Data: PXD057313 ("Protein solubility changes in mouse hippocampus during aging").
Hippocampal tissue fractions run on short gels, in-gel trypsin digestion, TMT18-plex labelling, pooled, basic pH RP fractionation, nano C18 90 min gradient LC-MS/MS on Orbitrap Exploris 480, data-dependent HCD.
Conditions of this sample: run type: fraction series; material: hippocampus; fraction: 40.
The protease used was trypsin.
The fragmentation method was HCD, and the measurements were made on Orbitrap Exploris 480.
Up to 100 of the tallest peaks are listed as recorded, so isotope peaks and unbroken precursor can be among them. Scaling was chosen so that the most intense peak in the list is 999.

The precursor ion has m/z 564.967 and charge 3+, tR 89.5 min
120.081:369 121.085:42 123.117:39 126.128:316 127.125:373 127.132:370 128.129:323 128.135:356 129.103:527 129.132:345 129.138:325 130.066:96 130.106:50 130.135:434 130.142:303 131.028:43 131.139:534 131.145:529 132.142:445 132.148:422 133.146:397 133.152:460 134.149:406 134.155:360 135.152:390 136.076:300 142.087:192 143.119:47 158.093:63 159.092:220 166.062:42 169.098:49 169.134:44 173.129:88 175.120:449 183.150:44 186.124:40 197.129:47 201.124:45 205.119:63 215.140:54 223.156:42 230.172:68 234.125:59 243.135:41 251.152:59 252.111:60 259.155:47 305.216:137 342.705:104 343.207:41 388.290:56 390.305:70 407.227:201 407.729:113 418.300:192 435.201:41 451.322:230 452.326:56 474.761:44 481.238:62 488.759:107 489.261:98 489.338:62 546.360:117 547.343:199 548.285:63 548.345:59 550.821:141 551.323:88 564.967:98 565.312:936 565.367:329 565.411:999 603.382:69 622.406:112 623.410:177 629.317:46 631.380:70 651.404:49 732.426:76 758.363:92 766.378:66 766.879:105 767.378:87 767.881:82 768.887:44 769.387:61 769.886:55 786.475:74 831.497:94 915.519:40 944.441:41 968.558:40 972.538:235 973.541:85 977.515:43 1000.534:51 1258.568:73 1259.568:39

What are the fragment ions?
126.128 tag reporter, 127.125 tag reporter, 127.132 tag reporter, 128.129 tag reporter, 128.135 tag reporter, 129.132 tag reporter, 129.138 tag reporter, 130.135 tag reporter, 130.142 tag reporter, 131.139 tag reporter, 131.145 tag reporter, 132.142 tag reporter, 132.148 tag reporter, 133.146 tag reporter, 133.152 tag reporter, 134.149 tag reporter, 134.155 tag reporter, 135.152 tag reporter, 158.093 y1-NH3, 159.092 imm(W), 175.120 y1, 259.155 y3^2+, 305.216 tag ion, 390.305 a1, 418.300 b1, 481.238 y6^2+, 489.338 b2, 564.967 precursor^3+, 603.382 b3, 629.317 y4-NH3, 732.426 b4, 758.363 y5-NH3, 944.441 y6-NH3, 1258.568 y9-NH3, 1259.568 y9-NH3 13C

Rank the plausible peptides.
[+304.2071]-IANEWEEWRR
Confidence: 0.99
Other contenders: none

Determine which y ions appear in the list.
y1, y3 and y6.

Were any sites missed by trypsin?
Number missed: 1, directly after R9.

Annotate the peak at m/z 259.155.
The ion at m/z 259.155 is y3^2+, corresponding to the last 3 residues (WRR), charge 2+.

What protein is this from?
Ecotropic viral integration site 5 like (Evi5l, H3BKQ3), residues 93 to 102.